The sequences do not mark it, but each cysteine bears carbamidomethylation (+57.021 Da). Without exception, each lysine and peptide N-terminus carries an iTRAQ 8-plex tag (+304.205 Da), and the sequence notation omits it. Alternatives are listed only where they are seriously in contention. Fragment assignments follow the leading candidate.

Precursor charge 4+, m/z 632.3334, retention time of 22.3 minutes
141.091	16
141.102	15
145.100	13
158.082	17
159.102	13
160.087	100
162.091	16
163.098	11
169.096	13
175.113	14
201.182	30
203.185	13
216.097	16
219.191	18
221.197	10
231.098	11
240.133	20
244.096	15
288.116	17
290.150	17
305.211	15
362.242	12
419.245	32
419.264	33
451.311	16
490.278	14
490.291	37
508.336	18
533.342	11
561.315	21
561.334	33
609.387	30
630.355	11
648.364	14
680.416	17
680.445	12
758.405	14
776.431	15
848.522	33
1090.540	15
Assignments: 451.311 [y1 +K]; 508.336 [y2 +G]; 609.387 [y3 +T]; 680.416 [y4 +A]; 848.522 [y6 +PA]; 490.278 [y7++ +M]; 490.291 [b2 +NA]; 561.334 [b3 +A]; 648.364 [b4 +S]; 776.431 [b5 +Q]; 1090.540 [b8 +QDA]; 630.355 [b4-H2O]; 758.405 [b5-H2O]; 533.342 [a3]; 240.133 [PAA internal]; 288.116 [TEG internal]; 305.211 [whole tag]
Ranking:
1. NAASQQDAVTEGAMPAATGK (confidence 99%)
Modifications: only the fixed ones
Chemical formula: C91[13C]14H176N30[15N]2O37S
Cleavages seen: 11 of 19
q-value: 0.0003
Protein match: Myb-binding protein 1A (Mybbp1a, Q7TPV4)
Residues: 1195-1214
Species: Mus musculus
Observed mass: 2525.304 Da
Residues whose order the peaks leave open: N1-A2, Q6-A8, V9-A13, P15-A16

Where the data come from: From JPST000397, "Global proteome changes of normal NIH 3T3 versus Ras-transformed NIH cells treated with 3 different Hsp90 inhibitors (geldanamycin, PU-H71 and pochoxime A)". Material from Mus musculus was analysed. enzyme=trypsin. The instrument was TripleTOF 5600.